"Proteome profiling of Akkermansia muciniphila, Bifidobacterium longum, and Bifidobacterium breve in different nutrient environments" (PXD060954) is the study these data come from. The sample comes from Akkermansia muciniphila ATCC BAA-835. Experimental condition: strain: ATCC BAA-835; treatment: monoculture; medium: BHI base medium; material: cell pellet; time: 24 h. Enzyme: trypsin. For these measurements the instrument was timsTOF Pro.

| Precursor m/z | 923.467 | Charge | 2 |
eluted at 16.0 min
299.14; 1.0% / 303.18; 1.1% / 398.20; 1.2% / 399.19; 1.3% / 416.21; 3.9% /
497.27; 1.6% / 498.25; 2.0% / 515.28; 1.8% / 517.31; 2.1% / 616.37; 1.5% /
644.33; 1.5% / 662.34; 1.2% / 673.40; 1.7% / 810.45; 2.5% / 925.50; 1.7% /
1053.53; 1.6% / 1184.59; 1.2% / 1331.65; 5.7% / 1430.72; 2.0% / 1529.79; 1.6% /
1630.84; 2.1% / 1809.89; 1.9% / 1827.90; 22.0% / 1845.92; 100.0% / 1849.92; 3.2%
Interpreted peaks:
| m/z | ion |
|---|---|
| 303.18 | y3 |
| 517.31 | y5 |
| 616.37 | y6 |
| 673.40 | y7 |
| 810.45 | y8 |
| 1053.53 | y10 |
| 1184.59 | y11 |
| 1331.65 | y12 |
| 1430.72 | y13 |
| 1529.79 | y14 |
| 1630.84 | y15 |
| 416.21 | b4 |
| 515.28 | b5 |
| 662.34 | b6 |
| 299.14 | b3-H2O |
| 398.20 | b4-H2O |
| 399.19 | b4-NH3 |
| 497.27 | b5-H2O |
| 498.25 | b5-NH3 |
| 644.33 | b6-H2O |
| 1845.92 | precursor |
Putative IDs:
  QSTVVFMENHGVITGAR: firm
Molecular formula: C79H128N24O25S
Monoisotopic mass: 1844.9203 Da
Share of listed intensity explained: 83%
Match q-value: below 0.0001
Organism: Akkermansia muciniphila
Precursor neutral mass: 1844.919 Da
Stretches of unproven order: Q1-S2, E8-N9, I13-T14, G15-R17